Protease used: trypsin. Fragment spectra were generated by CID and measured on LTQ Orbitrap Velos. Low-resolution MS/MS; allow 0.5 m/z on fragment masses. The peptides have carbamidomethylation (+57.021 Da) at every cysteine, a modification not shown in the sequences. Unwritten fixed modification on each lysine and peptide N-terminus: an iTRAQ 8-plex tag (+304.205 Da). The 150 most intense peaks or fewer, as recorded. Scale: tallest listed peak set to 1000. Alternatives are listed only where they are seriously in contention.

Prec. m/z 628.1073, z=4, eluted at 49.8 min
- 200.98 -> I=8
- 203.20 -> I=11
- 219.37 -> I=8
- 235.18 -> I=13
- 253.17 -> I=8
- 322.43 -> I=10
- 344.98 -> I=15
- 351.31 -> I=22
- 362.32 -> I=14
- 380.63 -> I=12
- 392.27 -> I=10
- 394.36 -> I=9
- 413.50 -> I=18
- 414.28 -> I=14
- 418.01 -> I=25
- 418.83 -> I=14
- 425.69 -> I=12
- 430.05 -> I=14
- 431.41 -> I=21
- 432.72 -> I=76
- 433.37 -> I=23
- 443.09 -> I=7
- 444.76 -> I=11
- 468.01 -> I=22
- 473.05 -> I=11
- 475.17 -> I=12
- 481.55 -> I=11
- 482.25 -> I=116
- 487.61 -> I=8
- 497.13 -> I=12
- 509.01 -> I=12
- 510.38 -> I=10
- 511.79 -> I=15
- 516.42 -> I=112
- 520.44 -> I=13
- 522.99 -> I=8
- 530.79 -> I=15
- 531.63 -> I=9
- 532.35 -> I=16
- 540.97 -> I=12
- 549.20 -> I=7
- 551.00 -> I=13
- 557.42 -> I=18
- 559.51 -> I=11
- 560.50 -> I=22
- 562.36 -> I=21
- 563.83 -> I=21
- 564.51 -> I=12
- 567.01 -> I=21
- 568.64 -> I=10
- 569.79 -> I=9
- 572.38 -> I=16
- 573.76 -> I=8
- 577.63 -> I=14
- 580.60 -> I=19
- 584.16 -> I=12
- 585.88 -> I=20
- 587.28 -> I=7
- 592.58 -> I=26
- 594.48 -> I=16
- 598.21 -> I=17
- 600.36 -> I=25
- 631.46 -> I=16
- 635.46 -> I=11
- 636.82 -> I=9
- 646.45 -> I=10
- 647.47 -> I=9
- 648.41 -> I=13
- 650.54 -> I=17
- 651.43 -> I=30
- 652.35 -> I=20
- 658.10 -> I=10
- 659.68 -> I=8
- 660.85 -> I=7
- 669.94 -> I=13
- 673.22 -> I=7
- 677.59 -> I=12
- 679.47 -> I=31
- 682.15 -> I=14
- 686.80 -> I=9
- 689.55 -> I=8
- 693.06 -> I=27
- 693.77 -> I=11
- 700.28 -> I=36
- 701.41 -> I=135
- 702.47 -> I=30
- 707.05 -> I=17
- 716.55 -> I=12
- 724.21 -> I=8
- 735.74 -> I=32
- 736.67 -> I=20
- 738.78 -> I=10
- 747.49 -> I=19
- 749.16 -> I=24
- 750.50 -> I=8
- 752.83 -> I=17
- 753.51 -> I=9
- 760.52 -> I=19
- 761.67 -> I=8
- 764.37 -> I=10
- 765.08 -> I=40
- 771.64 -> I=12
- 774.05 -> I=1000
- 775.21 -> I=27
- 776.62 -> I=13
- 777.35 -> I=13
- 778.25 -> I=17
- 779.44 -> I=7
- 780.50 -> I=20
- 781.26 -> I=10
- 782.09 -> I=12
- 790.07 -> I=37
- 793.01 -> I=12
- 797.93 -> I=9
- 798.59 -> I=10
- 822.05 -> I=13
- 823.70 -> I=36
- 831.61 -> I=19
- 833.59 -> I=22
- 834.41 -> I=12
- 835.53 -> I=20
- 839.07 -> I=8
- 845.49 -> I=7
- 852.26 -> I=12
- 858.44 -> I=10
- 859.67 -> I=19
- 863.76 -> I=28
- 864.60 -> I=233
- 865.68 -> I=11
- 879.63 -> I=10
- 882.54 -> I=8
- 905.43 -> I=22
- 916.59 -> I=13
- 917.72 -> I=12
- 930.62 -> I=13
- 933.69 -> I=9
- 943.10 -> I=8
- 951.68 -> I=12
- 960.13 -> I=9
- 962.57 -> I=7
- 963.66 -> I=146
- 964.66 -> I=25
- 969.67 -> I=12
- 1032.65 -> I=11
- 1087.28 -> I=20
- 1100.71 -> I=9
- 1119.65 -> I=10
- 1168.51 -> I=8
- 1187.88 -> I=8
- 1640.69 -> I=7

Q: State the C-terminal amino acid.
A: R (arginine).

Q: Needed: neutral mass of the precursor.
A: A neutral mass of 2508.400 Da follows from (m/z − 1.00728) × 4.

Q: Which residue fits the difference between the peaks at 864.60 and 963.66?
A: The observed gap, 99.06, agrees with the residue mass of valine (V), 99.07.

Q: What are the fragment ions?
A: y3+ +EER 433.37, y11++ 774.05, y11+++ 516.42, y12++ +V 823.70, y13++ +Y 905.43, b4+ 701.41, b5+ +Y 864.60, b6+ +V 963.66, b6++ 482.25, y11-H2O++ 765.08, b4+ M+1 702.47, b5+ M+1 865.68, b6+ M+1 964.66

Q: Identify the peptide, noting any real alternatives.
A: GPLEYVPSAKVEVVEER
Confidence: high

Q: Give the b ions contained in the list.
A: b4, b5 and b6.

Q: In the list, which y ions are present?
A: y3, y11, y12 and y13.

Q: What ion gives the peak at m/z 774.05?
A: m/z 774.05 is y11++: the last 11 residues (PSAKVEVVEER), charge 2+.